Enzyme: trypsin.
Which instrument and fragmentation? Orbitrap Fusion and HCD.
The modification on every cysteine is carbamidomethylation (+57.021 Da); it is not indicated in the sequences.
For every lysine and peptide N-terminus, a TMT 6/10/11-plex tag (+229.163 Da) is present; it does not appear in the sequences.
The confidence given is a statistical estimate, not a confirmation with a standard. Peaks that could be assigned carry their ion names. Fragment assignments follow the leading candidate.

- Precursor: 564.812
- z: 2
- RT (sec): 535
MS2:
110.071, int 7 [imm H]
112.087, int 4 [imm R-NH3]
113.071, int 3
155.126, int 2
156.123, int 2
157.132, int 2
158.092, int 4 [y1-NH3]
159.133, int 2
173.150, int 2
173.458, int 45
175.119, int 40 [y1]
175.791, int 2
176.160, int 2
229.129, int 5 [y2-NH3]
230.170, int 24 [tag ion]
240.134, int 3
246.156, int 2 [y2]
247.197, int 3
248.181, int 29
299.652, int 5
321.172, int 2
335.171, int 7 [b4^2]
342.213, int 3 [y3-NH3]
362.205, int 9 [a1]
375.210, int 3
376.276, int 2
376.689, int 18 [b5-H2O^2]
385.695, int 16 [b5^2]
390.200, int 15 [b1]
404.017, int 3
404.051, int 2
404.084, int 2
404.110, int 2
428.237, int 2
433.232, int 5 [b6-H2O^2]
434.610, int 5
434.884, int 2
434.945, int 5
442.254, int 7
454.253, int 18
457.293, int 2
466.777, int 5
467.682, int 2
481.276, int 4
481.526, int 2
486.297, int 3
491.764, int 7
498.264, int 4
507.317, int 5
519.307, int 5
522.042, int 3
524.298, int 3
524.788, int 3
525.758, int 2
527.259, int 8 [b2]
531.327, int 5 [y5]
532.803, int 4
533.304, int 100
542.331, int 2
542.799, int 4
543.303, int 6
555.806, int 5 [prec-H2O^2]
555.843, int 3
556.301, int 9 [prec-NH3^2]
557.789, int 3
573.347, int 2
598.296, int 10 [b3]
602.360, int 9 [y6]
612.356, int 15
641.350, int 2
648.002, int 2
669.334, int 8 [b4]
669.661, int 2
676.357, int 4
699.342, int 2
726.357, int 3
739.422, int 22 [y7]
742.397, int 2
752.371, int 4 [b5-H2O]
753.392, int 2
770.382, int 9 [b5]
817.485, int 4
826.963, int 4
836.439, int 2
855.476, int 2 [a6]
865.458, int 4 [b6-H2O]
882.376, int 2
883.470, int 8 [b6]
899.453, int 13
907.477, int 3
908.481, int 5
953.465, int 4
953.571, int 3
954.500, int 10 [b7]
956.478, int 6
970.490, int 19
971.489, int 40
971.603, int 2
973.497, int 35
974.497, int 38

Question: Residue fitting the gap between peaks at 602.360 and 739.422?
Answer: The spacing comes out at 137.062. That corresponds to histidine (H), residue mass 137.059.

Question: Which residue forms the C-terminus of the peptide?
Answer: It is arginine (R).

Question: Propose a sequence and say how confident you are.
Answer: CHAATLAR (confident)

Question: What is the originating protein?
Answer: Hyaluronidase-3 (HYAL3, O43820), residues 220 to 227.

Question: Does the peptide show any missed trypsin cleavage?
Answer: Zero.

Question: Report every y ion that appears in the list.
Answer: y1, y2, y5, y6 and y7.